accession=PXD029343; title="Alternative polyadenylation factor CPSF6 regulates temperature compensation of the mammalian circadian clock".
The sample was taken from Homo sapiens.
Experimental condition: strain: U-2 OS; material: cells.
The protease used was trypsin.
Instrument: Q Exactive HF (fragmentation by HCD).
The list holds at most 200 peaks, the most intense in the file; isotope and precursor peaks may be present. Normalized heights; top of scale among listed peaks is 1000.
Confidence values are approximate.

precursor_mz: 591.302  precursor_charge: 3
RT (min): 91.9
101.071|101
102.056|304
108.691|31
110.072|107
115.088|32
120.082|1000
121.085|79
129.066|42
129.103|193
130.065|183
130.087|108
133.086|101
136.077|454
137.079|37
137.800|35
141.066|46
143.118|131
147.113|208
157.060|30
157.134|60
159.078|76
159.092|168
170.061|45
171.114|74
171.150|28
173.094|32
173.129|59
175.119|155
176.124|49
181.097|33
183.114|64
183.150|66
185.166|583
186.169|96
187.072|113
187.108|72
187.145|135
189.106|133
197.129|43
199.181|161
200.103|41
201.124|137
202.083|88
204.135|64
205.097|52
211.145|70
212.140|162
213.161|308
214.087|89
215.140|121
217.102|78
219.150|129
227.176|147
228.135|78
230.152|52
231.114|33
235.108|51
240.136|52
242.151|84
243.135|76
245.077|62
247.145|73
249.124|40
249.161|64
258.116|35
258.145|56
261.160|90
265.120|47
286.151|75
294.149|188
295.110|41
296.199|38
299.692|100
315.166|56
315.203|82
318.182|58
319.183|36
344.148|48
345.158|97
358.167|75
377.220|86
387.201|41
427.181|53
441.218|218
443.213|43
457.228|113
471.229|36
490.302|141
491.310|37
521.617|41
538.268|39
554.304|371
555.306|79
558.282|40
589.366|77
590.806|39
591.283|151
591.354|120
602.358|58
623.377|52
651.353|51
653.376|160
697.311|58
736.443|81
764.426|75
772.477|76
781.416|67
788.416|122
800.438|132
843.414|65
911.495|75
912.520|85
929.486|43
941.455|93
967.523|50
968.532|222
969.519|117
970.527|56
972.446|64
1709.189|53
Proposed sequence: VLEDVTGEEFVLFM[Oxidation]K
Est. probability: 0.99
Molecular formula: C81H126N16O26S
Intensity explained: 40%
Organism: Homo sapiens
Measured neutral mass: 1770.884 Da
Order taken from the database: V1-L2, E3-D4, V5-T6, G7-E8
Fragment ions:
mz,ion
120.082,F immonium
185.166,a2
554.304,y4
213.161,b2
102.056,E immonium
441.218,y3
147.113,y1
129.103,y1-H2O
294.149,y2
653.376,y5
490.302,y4-CH4SO
800.438,y6
457.228,b4
130.087,y1-NH3
186.169,a2+i
377.220,y3-CH4SO
736.443,y6-CH4SO
555.306,y4+i
121.085,F immonium+i
843.414,b8
972.446,b9
258.145,internal VTG
230.152,y2-CH4SO
240.136,internal VTG-H2O
344.148,internal EDV
929.486,y7
558.282,y9^2
491.310,y4-CH4SO+i